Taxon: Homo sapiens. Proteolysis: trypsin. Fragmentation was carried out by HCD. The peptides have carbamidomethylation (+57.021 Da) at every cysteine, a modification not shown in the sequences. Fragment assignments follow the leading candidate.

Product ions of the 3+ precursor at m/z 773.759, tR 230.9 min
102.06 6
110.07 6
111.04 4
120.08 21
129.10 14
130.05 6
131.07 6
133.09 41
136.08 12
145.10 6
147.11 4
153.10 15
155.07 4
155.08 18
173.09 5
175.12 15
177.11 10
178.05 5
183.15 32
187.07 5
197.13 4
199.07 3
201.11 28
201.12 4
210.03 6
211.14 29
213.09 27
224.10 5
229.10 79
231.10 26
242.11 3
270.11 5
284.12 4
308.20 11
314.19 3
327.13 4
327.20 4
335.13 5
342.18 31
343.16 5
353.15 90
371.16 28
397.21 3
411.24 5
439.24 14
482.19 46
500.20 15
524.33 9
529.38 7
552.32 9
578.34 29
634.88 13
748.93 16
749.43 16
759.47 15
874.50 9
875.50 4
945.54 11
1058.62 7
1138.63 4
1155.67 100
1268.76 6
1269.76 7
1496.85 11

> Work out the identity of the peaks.
y1 +R (175.12), y4 +KLI (529.38), y6 +TE (759.47), y7 +D (874.50), y8 +A (945.54), y9 +L (1058.62), y10 +P (1155.67), y10(2+) (578.34), y11 +L (1268.76), y11(2+) (634.88), y13 +PM (1496.85), y13(2+) (748.93), b2 +[-17.0265]-QS (199.07), b3 +A (270.11), b4 +T (371.16), b5 +E (500.20), b4-18 (353.15), b5-18 (482.19), a3 (242.11), internal AT-28 (145.10), internal AT-18 (155.08), internal AT (173.09), internal IP-28 (183.15), internal AD (187.07), internal PM-28 (201.11), internal IP (211.14), internal TE-18 (213.09), internal PM (229.10), internal TE (231.10), internal PLP (308.20), internal LPM (342.18), internal PLAD (397.21), internal PLPM (439.24), internal PLPML (552.32), Imm-E (102.06), y13(2+) iso1 (749.43), y11 iso1 (1269.76)

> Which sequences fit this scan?
[-17.0265]-QSATEIPLPMLPLADTEKLIR - 0.99

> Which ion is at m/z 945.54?
m/z 945.54 is identified as y8, representing the last 8 residues (ADTEKLIR), charge 1+.

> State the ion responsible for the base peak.
Peak at m/z 1155.67, assigned y10: the last 10 residues (PLADTEKLIR), charge 1+.